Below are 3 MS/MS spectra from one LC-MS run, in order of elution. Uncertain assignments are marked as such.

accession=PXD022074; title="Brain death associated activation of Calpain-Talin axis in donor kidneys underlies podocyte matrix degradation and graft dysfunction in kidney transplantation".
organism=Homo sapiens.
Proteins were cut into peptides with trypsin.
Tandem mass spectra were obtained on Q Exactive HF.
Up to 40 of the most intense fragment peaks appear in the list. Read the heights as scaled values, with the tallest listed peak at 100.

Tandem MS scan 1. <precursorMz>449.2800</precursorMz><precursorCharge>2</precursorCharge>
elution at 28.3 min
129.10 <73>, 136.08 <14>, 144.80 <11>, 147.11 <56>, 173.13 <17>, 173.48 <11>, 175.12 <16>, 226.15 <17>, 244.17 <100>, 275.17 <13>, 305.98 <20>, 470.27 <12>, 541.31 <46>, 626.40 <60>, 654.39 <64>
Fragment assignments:
ion	m/z
y2+	244.17
y1-H2O+	129.10
b6+	654.39
a6+	626.40
y1+	147.11
b5+	541.31
y2-H2O+	226.15
b4+	470.27
Top hit: RLAEALPK [highly likely]

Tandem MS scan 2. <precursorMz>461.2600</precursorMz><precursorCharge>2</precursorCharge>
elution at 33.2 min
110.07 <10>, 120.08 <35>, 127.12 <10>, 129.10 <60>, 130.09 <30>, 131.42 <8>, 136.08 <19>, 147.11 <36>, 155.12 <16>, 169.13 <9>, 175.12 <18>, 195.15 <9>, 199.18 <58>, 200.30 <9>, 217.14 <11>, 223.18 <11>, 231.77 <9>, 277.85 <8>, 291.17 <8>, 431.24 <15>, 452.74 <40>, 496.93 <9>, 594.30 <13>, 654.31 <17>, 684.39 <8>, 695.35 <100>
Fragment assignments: nothing assigned
Top hit: no confident match

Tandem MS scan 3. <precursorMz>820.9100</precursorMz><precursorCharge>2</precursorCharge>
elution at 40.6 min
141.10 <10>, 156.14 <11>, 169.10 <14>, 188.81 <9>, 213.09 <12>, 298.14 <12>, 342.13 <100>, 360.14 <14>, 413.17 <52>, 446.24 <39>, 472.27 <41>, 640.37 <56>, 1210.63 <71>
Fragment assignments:
ion	m/z
b3-H2O+	342.13
y12+	1210.63
y6+	640.37
b4-H2O+	413.17
y4+	472.27
int AP	169.10
b3+	360.14
int PAE	298.14
int AP-CO	141.10
Top hit: (+42.01)-SETAPAETATPAPVEK [highly likely]